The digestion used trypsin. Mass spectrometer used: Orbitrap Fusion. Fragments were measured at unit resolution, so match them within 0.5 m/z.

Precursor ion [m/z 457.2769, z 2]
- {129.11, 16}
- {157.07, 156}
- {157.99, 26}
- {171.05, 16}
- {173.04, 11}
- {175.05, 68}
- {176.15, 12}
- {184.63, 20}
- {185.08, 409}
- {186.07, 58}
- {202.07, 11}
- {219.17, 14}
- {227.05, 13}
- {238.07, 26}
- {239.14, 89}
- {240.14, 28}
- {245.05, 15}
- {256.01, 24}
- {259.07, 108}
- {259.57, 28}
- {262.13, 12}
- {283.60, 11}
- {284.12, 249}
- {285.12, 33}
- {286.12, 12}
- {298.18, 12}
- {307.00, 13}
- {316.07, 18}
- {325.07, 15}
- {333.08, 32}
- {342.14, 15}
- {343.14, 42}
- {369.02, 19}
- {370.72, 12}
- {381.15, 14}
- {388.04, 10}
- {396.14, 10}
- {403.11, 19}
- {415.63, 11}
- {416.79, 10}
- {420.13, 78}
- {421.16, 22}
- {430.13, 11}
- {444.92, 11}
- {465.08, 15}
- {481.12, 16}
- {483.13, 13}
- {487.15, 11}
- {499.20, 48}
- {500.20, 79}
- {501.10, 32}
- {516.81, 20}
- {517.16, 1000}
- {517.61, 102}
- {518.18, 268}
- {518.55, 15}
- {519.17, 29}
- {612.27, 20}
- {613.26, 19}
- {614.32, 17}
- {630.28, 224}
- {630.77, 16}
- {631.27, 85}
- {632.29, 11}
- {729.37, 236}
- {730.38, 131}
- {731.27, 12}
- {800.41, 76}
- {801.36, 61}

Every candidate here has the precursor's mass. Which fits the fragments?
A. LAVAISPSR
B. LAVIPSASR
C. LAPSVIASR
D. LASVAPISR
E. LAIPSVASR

B fits best. The matched b and y ions number 8 for A, 12 for B, 8 for C, 5 for D and 8 for E.

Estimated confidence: 99%
What each peak is: 175.05: y1; 333.08: y3; 420.13: y4; 517.16: y5; 259.07: y5++; 630.28: y6; 729.37: y7; 800.41: y8; 185.08: b2; 284.12: b3; 499.20: y5-H2O; 500.20: y5-NH3; 256.01: a3; 157.07: a2 or y1-H2O; 421.16: y4 isotope; 501.10: y5-NH3 isotope; 730.38: y7 isotope